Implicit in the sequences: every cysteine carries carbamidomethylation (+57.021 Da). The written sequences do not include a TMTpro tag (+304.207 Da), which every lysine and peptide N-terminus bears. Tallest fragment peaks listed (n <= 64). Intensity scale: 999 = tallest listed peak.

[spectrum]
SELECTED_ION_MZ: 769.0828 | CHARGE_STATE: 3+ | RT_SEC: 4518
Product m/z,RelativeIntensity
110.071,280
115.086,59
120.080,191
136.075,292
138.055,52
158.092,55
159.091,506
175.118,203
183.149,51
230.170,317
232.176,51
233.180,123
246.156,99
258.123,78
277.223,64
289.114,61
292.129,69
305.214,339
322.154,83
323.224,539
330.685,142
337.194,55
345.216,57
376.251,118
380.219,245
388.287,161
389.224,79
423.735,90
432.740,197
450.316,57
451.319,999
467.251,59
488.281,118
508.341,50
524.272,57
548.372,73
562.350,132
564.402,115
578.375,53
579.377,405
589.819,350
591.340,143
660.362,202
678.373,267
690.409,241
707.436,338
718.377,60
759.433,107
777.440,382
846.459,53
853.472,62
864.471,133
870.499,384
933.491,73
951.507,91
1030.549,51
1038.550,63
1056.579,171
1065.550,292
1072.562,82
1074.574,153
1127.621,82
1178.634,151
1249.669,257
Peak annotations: 451.32 -> y1, 579.38 -> y2, 707.44 -> y3, 870.50 -> y4, 1056.58 -> y5, 1127.62 -> y6, 376.25 -> b1, 591.34 -> b3, 678.37 -> b4, 777.44 -> b5, 864.47 -> b6, 951.51 -> b7, 1065.55 -> b8, 1178.63 -> b9, 1249.67 -> b10, 562.35 -> y2-NH3, 690.41 -> y3-NH3, 853.47 -> y4-NH3, 660.36 -> b4-H2O, 759.43 -> b5-H2O, 846.46 -> b6-H2O, 933.49 -> b7-H2O, 258.12 -> int(AW), 289.11 -> int(SSN), 292.13 -> int(YQ), 136.08 -> Y immonium, 159.09 -> W immonium, 305.21 -> intact tag
Proposed peptide: ASQSVSSNLAWYQQK
Est. probability: 0.99
Mods: only the fixed ones | Formula: C90[13C]14H163N23[15N]4O31 | Calculated mass: 2304.2359 Da | Error: -4.1 ppm | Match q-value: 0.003 | Measured neutral mass: 2304.227 Da | Order not shown by the fragments: S2-Q3

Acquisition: Material from Homo sapiens was analysed. Peptides were generated by digestion with trypsin. Instrument and fragmentation method: Orbitrap Exploris 480, HCD.